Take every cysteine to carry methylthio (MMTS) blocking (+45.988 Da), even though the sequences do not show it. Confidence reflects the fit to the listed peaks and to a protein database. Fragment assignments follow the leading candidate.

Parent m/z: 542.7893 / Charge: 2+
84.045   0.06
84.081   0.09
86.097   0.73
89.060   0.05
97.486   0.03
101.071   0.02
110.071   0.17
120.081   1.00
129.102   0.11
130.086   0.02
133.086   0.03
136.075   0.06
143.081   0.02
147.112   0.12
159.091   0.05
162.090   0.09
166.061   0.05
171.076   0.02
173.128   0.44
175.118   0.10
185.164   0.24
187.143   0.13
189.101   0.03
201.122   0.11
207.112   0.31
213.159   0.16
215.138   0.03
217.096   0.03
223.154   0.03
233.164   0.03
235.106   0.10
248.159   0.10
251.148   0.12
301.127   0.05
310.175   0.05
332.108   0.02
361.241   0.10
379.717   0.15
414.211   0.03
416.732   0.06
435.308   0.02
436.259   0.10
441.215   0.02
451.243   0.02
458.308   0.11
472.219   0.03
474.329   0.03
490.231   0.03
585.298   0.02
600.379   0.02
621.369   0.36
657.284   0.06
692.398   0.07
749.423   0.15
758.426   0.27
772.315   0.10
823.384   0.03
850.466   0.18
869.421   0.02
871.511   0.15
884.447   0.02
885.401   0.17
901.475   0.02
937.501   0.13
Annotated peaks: 120.08 = F immonium | 86.10 = L/I immonium | 207.11 = a(2) | 850.47 = y(8) | 749.42 = y(7) | 937.50 = y(9) | 187.14 = internal LT-CO | 147.11 = y(1) | 129.10 = y(1)-H2O | 361.24 = y(3) | 235.11 = b(2) | 248.16 = y(2) | 84.08 = K-NH3 immonium | 692.40 = y(6) | 416.73 = y(8)-H2O++ | 217.10 = b(2)-H2O | 215.14 = internal LT | 474.33 = y(4) | 130.09 = y(1)-NH3
Top candidate: FSTGSMLLTK (confident, 99%)
Formula: C48H81N11O15S
Precursor mass error: +0.6 ppm
Bonds covered: 8 of 9
From protein: Nucleoporin NUP145 (NUP145, P49687)
Location: 759-768
Species: Saccharomyces cerevisiae
Observed mass: 1083.564 Da

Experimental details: The sample was sourced from Saccharomyces cerevisiae. Sample details: material: whole cell lysate, affinity pulldown eluate; medium: YPD; time: mid-exponential phase. Protease: trypsin. Instrument: Q Exactive.